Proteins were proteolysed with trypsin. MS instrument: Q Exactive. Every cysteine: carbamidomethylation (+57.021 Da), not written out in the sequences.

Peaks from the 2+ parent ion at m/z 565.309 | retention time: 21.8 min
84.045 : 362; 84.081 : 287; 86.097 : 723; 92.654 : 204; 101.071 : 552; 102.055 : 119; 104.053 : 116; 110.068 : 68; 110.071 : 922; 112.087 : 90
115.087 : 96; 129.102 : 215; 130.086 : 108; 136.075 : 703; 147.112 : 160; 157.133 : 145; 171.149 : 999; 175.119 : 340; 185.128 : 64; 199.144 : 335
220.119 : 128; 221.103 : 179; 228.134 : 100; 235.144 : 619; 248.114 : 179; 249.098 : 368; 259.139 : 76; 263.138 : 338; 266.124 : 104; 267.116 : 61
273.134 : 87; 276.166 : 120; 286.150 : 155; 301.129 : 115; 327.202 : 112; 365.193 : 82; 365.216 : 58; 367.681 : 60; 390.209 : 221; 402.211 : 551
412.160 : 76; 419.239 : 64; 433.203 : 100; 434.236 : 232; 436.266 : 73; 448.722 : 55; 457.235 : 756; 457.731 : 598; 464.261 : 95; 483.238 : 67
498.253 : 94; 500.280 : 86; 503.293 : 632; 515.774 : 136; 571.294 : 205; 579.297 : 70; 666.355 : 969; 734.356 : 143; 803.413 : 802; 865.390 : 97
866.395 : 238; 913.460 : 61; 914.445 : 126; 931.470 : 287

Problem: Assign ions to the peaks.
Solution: 175.119 = y1 +R; 276.166 = y2 +T; 390.209 = y3 +N; 503.293 = y4 +L; 666.355 = y5 +Y; 803.413 = y6 +H; 402.211 = y6^2; 931.470 = y7 +Q; 515.774 = y8^2 +V; 199.144 = b2 +VV; 327.202 = b3 +Q; 464.261 = b4 +H; 259.139 = y2-17; 913.460 = y7-18; 914.445 = y7-17; 457.235 = y7-18^2; 457.731 = y7-17^2; 171.149 = a2; 436.266 = a4; 228.134 = VQ internal; 266.124 = QH internal; 273.134 = HY-28 internal; 301.129 = HY internal; 365.193 = VQH internal; 84.045 = imm(Q-17); 86.097 = imm(L/I); 101.071 = imm(Q); 110.071 = imm(H); 112.087 = imm(R-17); 136.075 = imm(Y)

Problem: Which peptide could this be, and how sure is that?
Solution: VVQHYLNTR
P(correct): 99%

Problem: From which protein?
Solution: Cystatin LXN-type domain-containing protein (A0A671VXW4), residues 19 to 27.

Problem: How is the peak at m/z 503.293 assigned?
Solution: The ion y4 accounts for m/z 503.293: the last 4 residues (LNTR), charge 1+.

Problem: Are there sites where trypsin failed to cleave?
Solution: No site was missed.